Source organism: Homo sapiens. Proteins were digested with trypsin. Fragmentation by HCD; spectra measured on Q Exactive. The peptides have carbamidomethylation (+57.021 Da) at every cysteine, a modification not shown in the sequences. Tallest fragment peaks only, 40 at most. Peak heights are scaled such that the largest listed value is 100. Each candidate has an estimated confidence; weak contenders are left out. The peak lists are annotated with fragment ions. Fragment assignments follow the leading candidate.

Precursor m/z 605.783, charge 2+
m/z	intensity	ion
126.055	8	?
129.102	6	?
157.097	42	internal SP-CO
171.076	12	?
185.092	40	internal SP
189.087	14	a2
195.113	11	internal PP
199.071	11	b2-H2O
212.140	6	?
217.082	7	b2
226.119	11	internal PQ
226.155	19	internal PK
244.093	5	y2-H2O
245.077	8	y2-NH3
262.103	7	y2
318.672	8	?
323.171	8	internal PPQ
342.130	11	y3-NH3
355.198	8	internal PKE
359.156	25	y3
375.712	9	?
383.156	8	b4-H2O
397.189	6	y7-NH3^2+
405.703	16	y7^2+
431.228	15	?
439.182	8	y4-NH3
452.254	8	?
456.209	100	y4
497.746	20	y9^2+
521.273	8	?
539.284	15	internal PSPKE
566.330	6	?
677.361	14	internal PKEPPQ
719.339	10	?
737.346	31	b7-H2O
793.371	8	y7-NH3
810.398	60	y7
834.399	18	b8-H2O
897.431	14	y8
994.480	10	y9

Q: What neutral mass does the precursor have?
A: 1209.551 Da, i.e. (m/z − 1.00728) × 2.

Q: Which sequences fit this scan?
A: ESPSPKEPPQD - 0.99

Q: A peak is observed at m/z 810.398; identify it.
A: Peak at m/z 810.398, assigned y7: the last 7 residues (PKEPPQD), charge 1+.

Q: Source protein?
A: Gap junction alpha-3 protein (GJA3, Q9Y6H8), residues 118 to 128.

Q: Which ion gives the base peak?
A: At m/z 456.209: y4, corresponding to the last 4 residues (PPQD), charge 1+.